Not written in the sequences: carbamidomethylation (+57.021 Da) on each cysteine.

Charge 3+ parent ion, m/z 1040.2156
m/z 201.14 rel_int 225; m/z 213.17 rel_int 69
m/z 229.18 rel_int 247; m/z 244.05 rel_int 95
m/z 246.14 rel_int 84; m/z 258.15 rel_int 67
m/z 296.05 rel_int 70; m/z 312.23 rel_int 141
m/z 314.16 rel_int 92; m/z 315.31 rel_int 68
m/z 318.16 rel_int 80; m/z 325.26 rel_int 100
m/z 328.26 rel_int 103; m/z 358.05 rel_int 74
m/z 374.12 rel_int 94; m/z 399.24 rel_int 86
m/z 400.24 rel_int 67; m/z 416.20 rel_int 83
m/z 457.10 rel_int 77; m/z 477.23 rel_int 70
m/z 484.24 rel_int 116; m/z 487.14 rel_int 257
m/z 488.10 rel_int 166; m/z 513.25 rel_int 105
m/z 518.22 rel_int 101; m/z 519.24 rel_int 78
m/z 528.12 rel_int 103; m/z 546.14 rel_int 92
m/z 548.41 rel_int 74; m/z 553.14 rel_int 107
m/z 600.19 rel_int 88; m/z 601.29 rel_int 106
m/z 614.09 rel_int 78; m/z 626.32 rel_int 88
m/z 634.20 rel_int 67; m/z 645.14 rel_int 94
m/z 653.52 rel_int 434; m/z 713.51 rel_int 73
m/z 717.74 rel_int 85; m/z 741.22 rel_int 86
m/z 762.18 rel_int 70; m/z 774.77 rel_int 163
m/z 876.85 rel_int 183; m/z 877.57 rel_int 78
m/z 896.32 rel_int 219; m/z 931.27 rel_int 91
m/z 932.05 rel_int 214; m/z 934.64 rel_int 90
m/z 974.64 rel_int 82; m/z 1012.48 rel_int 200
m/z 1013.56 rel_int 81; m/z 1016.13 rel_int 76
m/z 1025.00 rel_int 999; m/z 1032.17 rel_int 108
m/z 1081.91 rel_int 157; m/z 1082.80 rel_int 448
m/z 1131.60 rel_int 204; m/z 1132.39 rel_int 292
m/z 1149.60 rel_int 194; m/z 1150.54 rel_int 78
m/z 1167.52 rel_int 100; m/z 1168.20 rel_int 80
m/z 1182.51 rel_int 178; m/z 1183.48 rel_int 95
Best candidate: VVISGGGDTAVDWANELEPIAASVTVVHRR
Probability correct: 0.90
Mods: none | Chemical formula: C136H220N40O44 | Calculated monoisotopic mass: 3117.6207 Da | Error: +1.4 ppm | From protein: Ferredoxin--NADP reductase 1 (ycgT, O31475) | Protein positions: 158-187 | Protein's organism: Bacillus subtilis
Peak annotations: 477.23 y8²⁺, 548.41 y10²⁺, 653.52 y12²⁺, 896.32 y16²⁺, 1025.00 y18²⁺, 1131.60 y20²⁺, 312.23 b3, 399.24 b4, 513.25 b6, 1012.48 b20²⁺, 314.16 y2-NH3, 1167.52 y21²⁺ or b24-H2O²⁺

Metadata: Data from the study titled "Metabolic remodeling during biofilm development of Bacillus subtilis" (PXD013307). organism=Bacillus subtilis subsp. subtilis NCIB 3610 = ATCC 6051 = DSM 10. Experimental condition: strain: NCIB 3610; material: pellicle biofilm cells; time: 28 h. Peptides were generated by digestion with trypsin. Fragmentation used: HCD. Low-resolution MS/MS; allow 0.5 m/z on fragment masses.